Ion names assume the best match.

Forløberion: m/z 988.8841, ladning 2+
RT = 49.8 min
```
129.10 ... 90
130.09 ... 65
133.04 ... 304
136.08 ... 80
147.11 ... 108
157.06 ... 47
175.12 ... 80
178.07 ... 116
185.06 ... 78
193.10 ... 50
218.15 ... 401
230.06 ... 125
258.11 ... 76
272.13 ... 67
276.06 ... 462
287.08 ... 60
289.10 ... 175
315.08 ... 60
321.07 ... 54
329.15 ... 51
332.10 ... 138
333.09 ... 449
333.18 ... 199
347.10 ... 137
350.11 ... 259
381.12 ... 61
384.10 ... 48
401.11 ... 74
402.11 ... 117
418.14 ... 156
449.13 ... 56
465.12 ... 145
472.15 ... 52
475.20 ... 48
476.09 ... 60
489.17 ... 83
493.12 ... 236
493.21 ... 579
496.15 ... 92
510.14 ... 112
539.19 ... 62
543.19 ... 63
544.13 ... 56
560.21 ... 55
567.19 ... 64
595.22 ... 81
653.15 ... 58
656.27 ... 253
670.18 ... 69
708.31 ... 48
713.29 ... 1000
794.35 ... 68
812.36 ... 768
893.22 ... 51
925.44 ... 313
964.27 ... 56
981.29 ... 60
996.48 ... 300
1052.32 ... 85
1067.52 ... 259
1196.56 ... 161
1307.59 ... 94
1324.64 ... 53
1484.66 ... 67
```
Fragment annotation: y1 +K at 147.11, y2 +A at 218.15, y3 +D at 333.18, y4 +C(+57.02) at 493.21, y5 +Y at 656.27, y6 +G at 713.29, y7 +V at 812.36, y8 +I at 925.44, y9 +A at 996.48, y10 +A at 1067.52, y11 +E at 1196.56, y13 +C(+57.02)Q at 1484.66, b2 +C(+57.02)D at 276.06, b3 +G at 333.09, b4 +C(+57.02) at 493.12, b5 +C(+57.02) at 653.15, b8 +QEA at 981.29, b9 +A at 1052.32, y1-18 at 129.10, y1-17 at 130.09, y4-18 at 475.20, y7-18 at 794.35, y12-17 at 1307.59, b3-18 at 315.08, b7-17 at 893.22, b8-17 at 964.27, a1 at 133.04, a4 at 465.12, int. QE at 258.11, int. EAA at 272.13, int. C(+57.02)Q at 289.10, int. C(+57.02)C(+57.02) at 321.07, int. QEA at 329.15, int. C(+57.02)DA at 347.10, int. GYC(+57.02) at 381.12, int. C(+57.02)QE at 418.14, int. C(+57.02)C(+57.02)Q at 449.13, int. C(+57.02)QEA at 489.17, int. GYC(+57.02)D at 496.15, immonium Y at 136.08
Proposed peptide: C(+57.02)DGC(+57.02)C(+57.02)QEAAIVGYC(+57.02)DAK (very strong)
Elemental formula: C77H121N23O30S4; Monoisotopic mass: 1975.7533 Da; Error: +0.2 ppm; Backbone bonds with an ion: 15 of 16; Organism: Homo sapiens; Order not fixed by the main ion series: C1-D2

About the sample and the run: This sample is of Homo sapiens origin. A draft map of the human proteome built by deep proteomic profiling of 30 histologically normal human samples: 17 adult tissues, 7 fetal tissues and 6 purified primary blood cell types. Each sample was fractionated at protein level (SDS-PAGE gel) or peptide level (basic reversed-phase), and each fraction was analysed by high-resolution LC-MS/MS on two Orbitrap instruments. Experimental condition: clinical group: histologically normal; time: fetal; material: brain; extract: basic reversed-phase peptide fractionation; method: basic reversed-phase fractionation, LTQ Orbitrap Elite; fraction: 10. The experiment used HCD for fragmentation.